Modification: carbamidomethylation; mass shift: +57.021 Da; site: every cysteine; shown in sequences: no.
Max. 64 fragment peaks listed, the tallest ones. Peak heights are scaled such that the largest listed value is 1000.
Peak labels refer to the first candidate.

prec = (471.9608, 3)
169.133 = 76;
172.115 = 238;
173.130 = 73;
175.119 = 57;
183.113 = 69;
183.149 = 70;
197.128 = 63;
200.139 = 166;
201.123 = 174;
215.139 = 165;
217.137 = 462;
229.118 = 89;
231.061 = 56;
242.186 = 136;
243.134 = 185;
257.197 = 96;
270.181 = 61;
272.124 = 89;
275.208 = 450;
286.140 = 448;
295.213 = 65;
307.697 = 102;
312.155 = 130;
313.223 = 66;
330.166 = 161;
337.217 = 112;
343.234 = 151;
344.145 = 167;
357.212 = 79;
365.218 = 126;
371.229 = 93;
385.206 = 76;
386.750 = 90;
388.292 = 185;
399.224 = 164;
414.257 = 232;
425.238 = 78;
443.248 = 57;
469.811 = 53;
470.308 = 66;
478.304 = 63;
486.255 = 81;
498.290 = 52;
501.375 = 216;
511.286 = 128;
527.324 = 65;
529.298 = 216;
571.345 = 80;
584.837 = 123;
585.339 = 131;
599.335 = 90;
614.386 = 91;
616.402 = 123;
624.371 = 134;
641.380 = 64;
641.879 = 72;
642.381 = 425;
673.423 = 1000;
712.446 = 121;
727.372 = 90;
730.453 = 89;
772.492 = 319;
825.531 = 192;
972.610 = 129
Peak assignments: 275.208 is y2; 388.292 is y3; 501.375 is y4; 616.402 is y5; 673.423 is y6; 337.217 is y6++; 772.492 is y7; 386.750 is y7++; 972.610 is y9; 200.139 is b2; 313.223 is b3; 529.298 is b5; 642.381 is b6; 371.229 is b7++; 257.197 is y2-H2O; 183.113 is b2-NH3; 295.213 is b3-H2O; 425.238 is b4-NH3; 511.286 is b5-H2O; 624.371 is b6-H2O; 614.386 is a6; 173.130 is SL-CO internal; 201.123 is SL internal; 215.139 is LE-CO internal; 229.118 is DL internal; 242.186 is KL internal; 243.134 is LE internal; 270.181 is LVG internal; 272.124 is VGD internal; 286.140 is GDL internal; 312.155 is LES-H2O internal; 330.166 is LES internal; 357.212 is SLVG internal; 385.206 is LVGD internal; 399.224 is GDLI internal; 443.248 is LESL internal
Best hit: AKLESLVGDLIKK
Certainty: near certain
PTMs: none | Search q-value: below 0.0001 | Protein: Chaperone protein DnaK (dnaK, Q5LWJ6) | Residues: 298-310 | Taxon: Ruegeria pomeroyi | Order not fixed by the main ion series: A1-K2

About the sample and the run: Organisms in this study: Alteromonas macleodii and Ruegeria pomeroyi DSS-3. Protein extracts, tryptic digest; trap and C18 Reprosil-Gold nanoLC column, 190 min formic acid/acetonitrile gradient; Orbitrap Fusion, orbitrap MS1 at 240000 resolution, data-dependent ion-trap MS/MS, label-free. Proteins were proteolysed with trypsin. The instrument in this experiment was Orbitrap Fusion.